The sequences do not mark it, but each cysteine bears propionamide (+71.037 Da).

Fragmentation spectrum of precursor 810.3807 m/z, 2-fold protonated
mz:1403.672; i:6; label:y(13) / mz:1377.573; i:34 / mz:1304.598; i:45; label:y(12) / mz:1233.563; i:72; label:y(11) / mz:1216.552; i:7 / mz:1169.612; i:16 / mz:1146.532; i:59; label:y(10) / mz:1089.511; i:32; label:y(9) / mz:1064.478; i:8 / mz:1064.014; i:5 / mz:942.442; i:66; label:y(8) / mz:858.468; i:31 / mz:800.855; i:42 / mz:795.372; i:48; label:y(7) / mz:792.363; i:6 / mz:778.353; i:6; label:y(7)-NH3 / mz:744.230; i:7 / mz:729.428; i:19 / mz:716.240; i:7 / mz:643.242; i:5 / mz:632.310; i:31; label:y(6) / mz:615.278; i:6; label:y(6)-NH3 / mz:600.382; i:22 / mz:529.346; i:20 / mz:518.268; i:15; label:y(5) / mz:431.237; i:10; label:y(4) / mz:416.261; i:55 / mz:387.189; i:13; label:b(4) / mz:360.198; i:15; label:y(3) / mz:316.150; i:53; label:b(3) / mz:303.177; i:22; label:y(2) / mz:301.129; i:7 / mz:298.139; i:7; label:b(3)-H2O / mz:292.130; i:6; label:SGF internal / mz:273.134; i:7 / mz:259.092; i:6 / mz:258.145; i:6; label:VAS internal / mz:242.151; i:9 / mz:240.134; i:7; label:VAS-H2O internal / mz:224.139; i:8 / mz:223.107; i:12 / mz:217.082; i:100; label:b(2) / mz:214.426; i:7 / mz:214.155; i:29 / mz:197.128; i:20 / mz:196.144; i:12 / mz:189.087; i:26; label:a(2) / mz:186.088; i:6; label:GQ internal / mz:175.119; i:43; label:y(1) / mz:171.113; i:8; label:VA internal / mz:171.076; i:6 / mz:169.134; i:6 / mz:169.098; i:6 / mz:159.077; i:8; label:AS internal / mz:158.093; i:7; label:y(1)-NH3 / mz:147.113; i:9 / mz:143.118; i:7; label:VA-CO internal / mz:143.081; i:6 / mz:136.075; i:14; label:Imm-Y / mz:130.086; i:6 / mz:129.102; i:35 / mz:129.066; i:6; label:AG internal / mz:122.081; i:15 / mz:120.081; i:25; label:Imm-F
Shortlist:
#1 SEVASGFFYNSAGQR - 90%
Theoretical neutral mass: 1618.7376 Da; Matched intensity: 61%; Source protein: T-complex protein 1 subunit zeta (PANT1444_LOCUS1413, A0A7S0DY82); Position in protein: 247-261; Observed mass: 1618.747 Da; Order not fixed by the main ion series: S1-E2

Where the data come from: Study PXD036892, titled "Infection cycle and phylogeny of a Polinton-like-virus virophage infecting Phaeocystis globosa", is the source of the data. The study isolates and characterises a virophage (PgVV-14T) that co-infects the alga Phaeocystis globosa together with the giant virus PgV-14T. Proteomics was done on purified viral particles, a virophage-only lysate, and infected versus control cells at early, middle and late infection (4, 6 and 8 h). The sample: method: Q Exactive HF. Proteolytic enzyme: trypsin. Ions fragmented via HCD.